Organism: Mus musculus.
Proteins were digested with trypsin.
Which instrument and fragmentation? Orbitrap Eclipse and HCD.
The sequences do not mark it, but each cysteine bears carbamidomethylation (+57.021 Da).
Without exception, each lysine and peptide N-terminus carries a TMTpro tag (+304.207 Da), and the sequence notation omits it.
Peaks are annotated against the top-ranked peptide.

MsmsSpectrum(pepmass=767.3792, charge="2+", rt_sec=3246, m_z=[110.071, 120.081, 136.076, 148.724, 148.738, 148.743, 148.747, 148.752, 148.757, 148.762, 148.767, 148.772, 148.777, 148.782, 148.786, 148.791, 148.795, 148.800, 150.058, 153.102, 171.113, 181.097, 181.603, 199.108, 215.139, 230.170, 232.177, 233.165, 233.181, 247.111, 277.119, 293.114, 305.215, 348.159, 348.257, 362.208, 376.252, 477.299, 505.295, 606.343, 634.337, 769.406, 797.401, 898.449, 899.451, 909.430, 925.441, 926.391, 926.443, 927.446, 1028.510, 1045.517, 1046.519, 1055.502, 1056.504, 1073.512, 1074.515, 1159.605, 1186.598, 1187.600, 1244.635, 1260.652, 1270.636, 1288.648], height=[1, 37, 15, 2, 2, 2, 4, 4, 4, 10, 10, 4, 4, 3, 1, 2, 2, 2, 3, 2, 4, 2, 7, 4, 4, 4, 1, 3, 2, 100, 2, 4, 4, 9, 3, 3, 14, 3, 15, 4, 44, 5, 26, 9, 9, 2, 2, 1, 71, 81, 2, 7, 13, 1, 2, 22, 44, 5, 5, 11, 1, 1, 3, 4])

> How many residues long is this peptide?
Residue count: 10.

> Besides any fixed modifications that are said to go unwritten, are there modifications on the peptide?
No, nothing to report.

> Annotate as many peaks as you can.
150.058 y1, 247.111 y2, 348.159 y3, 376.252 b1, 505.295 b2, 634.337 b3, 797.401 b4, 926.443 b5, 1073.512 b6, 1186.598 b7, 1055.502 b6-H2O, 348.257 a1, 477.299 a2, 606.343 a3, 769.406 a4, 898.449 a5, 1045.517 a6, 171.113 internal TP-CO, 181.097 internal TP-H2O, 199.108 internal TP, 215.139 internal LT, 277.119 internal EF, 293.114 internal EY, 362.208 internal FLT, 120.081 immonium F, 136.076 immonium Y, 305.215 cleaved tag, 899.451 a5+i, 927.446 b5+i

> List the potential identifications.
AEEYEFLTPM (99%)

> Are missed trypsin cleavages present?
No missed cleavages.

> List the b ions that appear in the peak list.
b1, b2, b3, b4, b5, b6 and b7.

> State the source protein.
Rho GDP-dissociation inhibitor 1 (Arhgdia, Q99PT1), residues 153 to 162.